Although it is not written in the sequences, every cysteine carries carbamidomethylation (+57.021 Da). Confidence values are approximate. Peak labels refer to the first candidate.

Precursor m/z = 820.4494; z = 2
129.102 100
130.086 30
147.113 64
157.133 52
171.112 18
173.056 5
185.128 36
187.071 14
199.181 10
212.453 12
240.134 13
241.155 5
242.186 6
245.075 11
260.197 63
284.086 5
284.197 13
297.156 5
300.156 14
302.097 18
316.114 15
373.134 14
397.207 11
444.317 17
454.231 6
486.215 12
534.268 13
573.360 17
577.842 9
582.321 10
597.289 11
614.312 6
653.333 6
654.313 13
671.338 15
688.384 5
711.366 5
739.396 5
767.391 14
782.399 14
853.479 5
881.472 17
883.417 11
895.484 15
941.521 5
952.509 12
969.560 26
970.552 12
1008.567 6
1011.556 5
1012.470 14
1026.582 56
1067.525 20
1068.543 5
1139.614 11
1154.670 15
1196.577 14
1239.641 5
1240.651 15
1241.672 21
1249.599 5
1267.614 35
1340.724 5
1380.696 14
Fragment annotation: 129.102 is y1-H2O; 130.086 is y1-NH3; 147.113 is y1; 157.133 is a2; 173.056 is internal-N[Deamidated]G; 185.128 is b2; 187.071 is internal-GE; 242.186 is y2-H2O; 245.075 is internal-DE; 260.197 is y2; 284.086 is internal-N[Deamidated]GE-H2O; 300.156 is b3; 302.097 is internal-N[Deamidated]GE; 316.114 is internal-ADE; 397.207 is internal-PLAD; 444.317 is y4; 486.215 is b5; 534.268 is b11²⁺; 573.360 is y5; 577.842 is y11²⁺; 597.289 is b6-NH3; 614.312 is b6; 654.313 is b7-NH3; 671.338 is b7; 688.384 is y6; 853.479 is a9; 881.472 is b9; 952.509 is b10; 969.560 is y9; 1008.567 is y10-H2O; 1026.582 is y10; 1067.525 is b11; 1154.670 is y11; 1196.577 is b12; 1249.599 is b13-H2O; 1267.614 is b13; 1380.696 is b14
Peptide: ALN[Deamidated]GEKGPLADEAIIK 0.99
Mods: deamidation on N3
Monoisotopic mass: 1638.8829 Da
Share of listed intensity explained: 74%
Neutral mass: 1638.884 Da
Residues whose order the peaks leave open: A1-L2, G4-E5, P8-L9

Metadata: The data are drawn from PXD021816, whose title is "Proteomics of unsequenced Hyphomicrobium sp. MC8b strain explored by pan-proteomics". The sample was obtained from Hyphomicrobium sp. MC8b. Recorded for this sample: strain: MC8b; material: cells; medium: mineral minimal medium; time: exponential phase; genome: PRJEB40967. Protein digestion was performed with trypsin. Instrument used: Q Exactive HF.